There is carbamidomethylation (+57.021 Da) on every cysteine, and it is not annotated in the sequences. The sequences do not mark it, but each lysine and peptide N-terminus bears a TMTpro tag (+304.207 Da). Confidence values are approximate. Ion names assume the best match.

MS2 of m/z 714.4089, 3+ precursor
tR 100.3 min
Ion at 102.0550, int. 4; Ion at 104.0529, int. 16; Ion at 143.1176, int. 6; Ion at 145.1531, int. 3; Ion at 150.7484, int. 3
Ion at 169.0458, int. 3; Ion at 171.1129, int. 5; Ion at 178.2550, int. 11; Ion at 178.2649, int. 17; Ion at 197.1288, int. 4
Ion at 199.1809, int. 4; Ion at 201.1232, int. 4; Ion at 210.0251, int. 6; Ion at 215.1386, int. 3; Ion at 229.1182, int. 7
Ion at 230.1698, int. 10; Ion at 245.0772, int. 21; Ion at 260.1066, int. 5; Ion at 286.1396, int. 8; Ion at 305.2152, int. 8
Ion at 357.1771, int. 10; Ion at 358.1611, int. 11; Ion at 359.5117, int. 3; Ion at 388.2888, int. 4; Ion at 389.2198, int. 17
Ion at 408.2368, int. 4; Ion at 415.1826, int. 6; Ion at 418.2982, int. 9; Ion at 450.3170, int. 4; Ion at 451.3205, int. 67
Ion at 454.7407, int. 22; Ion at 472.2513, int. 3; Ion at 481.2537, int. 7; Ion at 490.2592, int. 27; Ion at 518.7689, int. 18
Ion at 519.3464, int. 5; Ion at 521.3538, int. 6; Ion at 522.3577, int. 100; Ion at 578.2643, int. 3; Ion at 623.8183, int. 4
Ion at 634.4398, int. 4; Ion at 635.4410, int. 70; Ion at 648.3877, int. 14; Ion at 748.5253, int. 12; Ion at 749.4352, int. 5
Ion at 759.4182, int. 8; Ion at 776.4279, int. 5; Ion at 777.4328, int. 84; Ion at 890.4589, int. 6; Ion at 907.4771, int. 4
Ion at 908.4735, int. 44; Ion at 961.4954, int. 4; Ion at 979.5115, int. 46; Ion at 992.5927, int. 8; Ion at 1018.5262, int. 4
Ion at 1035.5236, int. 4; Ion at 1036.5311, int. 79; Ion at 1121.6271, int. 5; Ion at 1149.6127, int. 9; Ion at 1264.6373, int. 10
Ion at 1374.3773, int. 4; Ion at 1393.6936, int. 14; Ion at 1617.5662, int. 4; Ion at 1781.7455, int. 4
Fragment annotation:
451.3205,y1
522.3577,y2
635.4410,y3
748.5253,y4
992.5927,y6
418.2982,b1
519.3464,b2
648.3877,b3
777.4328,b4
908.4735,b5
979.5115,b6
1036.5311,b7
1149.6127,b8
1264.6373,b9
1393.6936,b10
759.4182,b4-H2O
890.4589,b5-H2O
961.4954,b6-H2O
1018.5262,b7-H2O
749.4352,a4
1121.6271,a8
143.1176,int(GL-CO)
171.1129,int(GL)
201.1232,int(LD-CO)
229.1182,int(LD)
245.0772,int(DE)
260.1066,int(MAG)
286.1396,int(GLD)
357.1771,int(AGLD)
358.1611,int(LDE)
415.1826,int(GLDE)
102.0550,imm E
104.0529,imm M
305.2152,whole tag
Best hit: LTEEMAGLDEIIAK - 99%
Modified residues: only the fixed ones
Theoretical neutral mass: 2140.1947 Da
Bonds covered: 13 of 13
Observed mass: 2140.205 Da
Residues whose order the peaks leave open: none

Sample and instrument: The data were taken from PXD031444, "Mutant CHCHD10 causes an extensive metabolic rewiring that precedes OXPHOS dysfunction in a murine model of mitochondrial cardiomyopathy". Sample: Mus musculus. Sample conditions: material: heart. Enzyme: trypsin. Tandem mass spectra were obtained on Orbitrap Fusion Lumos by means of HCD fragmentation.